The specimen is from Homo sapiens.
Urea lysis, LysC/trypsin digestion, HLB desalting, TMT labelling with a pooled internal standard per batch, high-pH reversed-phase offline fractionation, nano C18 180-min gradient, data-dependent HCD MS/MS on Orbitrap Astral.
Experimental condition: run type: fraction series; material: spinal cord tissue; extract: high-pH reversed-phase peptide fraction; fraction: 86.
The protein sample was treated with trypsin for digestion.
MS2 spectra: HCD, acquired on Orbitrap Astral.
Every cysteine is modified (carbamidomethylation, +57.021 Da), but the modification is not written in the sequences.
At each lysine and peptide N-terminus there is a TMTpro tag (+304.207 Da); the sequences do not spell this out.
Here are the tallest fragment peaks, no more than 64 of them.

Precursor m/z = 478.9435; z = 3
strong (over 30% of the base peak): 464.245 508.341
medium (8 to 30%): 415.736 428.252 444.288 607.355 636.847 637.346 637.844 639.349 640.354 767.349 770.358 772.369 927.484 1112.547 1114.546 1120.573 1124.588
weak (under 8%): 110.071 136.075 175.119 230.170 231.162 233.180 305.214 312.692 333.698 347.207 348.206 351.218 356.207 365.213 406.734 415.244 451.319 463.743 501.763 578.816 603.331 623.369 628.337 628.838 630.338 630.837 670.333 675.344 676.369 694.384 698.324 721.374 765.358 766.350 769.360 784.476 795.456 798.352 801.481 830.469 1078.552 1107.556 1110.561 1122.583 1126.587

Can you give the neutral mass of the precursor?
1433.809 Da; that is (m/z − 1.00728) times 3.

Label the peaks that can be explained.
451.319  y1
508.341  y2
623.369  y3
231.162  b1++
312.692  b2++
356.207  b3++
406.734  b4++
927.484  b5
464.245  b5++
607.355  b2-NH3
694.384  b3-NH3
347.207  b3-H2O++
136.075  imm Y
305.214  whole tag

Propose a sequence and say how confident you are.
RYSTN[Deamidated]GK
Posterior probability: 99%

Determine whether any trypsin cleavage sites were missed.
Missed cleavages: 1; C-terminal to R1.